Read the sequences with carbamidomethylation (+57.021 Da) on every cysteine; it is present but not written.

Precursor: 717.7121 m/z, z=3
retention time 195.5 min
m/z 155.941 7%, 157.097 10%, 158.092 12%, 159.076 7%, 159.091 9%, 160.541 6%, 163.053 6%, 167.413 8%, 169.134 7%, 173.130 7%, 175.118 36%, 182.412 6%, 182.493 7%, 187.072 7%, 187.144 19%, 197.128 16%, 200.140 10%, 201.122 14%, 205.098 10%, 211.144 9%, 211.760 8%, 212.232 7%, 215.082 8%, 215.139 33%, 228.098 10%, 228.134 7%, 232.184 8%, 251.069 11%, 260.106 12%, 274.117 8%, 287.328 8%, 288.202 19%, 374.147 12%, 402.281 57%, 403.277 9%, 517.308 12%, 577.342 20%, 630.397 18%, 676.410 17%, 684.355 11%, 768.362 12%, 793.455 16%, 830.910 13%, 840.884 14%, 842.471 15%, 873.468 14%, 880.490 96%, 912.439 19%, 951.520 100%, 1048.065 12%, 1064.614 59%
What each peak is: {"158.09": "y1-NH3", "159.08": "int(AS)", "175.12": "y1", "187.14": "a2", "197.13": "b2-H2O", "200.14": "int(LN-CO)", "215.14": "b2", "228.13": "int(LN)", "260.11": "int(MQ)", "402.28": "y3", "517.31": "y4", "630.40": "y5", "793.46": "y6", "880.49": "y7", "951.52": "y8", "1064.61": "y9"}
Rank 1: LTMQN[+0.9840]LNDRLASYLDKVR - outside chance, 30%; alternatively LTMQ[+0.9840]NLNDRLASYLDKVR - outside chance, 20%; alternatively ITMQ[+0.9840]NLNDRLASYLDKVR - outside chance, 20%; alternatively LTMQNLN[+0.9840]DRLASYLDKVR - outside chance, 10%; alternatively anything else - outside chance, 20%

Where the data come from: The sample was taken from Homo sapiens. Sample details: material: colon mucosa biopsy (sigmoid); clinical group: ulcerative colitis (non-inflamed tissue); method: nanoLC C18, Q Exactive Plus, positive DDA, label-free. Protein digestion was performed with trypsin. Fragmentation used: HCD.